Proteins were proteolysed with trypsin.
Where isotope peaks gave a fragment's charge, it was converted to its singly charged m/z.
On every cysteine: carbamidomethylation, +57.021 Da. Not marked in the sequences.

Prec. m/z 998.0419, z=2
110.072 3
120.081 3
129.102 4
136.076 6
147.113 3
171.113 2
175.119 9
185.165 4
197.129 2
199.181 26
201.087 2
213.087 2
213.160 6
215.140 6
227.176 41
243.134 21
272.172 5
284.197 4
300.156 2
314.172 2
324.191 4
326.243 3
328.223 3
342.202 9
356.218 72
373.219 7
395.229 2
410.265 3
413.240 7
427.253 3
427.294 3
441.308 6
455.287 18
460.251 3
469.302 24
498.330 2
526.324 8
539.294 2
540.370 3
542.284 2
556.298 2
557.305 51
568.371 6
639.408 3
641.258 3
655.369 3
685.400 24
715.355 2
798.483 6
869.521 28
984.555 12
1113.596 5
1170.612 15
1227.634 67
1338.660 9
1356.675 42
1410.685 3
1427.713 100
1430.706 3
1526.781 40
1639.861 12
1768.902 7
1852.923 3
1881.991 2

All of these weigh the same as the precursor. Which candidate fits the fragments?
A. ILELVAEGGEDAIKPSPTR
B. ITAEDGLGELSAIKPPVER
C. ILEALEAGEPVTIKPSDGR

A, which is ILELVAEGGEDAIKPSPTR.

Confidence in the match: firm
Explained peaks: 171.113 = internal VA | 175.119 = y1 | 185.165 = internal LV-CO | 199.181 = a2 | 201.087 = internal AE | 213.160 = internal LV | 215.140 = internal LE-CO | 227.176 = b2 | 243.134 = internal LE | 284.197 = internal LVA | 300.156 = internal VAE | 324.191 = internal ELV-H2O | 328.223 = a3 | 342.202 = internal ELV | 356.218 = b3 | 373.219 = y3 | 413.240 = internal ELVA | 441.308 = a4 | 455.287 = internal LELV | 460.251 = y4 | 469.302 = b4 | 539.294 = y5-H2O | 557.305 = y5 | 568.371 = b5 | 639.408 = b6 | 685.400 = y6 | 798.483 = y7 | 869.521 = y8 | 984.555 = y9 | 1113.596 = y10 | 1170.612 = y11 | 1227.634 = y12 | 1338.660 = y13-H2O | 1356.675 = y13 | 1410.685 = y14-NH3 | 1427.713 = y14 | 1526.781 = y15 | 1639.861 = y16 | 1768.902 = y17 | 1881.991 = y18